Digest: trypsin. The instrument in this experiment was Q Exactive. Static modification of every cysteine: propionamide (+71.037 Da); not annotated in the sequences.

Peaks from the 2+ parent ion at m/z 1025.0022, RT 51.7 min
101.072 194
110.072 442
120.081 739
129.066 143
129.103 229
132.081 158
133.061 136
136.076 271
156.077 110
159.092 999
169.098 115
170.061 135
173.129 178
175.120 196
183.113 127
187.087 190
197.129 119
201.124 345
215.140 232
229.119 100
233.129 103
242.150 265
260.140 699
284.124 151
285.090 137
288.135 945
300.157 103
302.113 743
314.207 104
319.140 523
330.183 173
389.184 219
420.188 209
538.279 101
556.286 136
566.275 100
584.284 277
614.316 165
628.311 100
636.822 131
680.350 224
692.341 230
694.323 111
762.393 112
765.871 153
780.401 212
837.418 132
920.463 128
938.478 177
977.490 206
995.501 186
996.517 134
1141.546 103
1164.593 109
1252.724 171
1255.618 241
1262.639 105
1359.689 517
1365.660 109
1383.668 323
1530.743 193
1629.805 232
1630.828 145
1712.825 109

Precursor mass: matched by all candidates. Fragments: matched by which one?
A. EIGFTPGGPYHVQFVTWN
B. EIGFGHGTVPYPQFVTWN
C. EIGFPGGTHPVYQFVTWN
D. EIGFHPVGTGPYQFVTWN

The answer is D.

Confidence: 0.99
Labelled peaks:
159.092  imm W
288.135  internal TW
302.113  y2-NH3
120.081  imm F
260.140  internal TW-CO
319.140  y2
110.072  imm H
201.124  internal VT
1383.668  b13
584.284  b5
136.076  imm Y
1255.618  b12
1629.805  b15
215.140  a2
692.341  b13++
389.184  internal PYQ
780.401  b7
420.188  y3
977.490  b10-H2O
101.072  imm Q
1530.743  b14
995.501  b10
173.129  internal VT-CO
938.478  b9
765.871  b14++
133.061  y1
556.286  a5
837.418  b8
920.463  b9-H2O
183.113  internal VT-H2O
197.129  internal PV
762.393  b7-H2O
1365.660  b13-H2O
1712.825  b16-H2O
300.157  b3
628.311  b12++
566.275  b5-H2O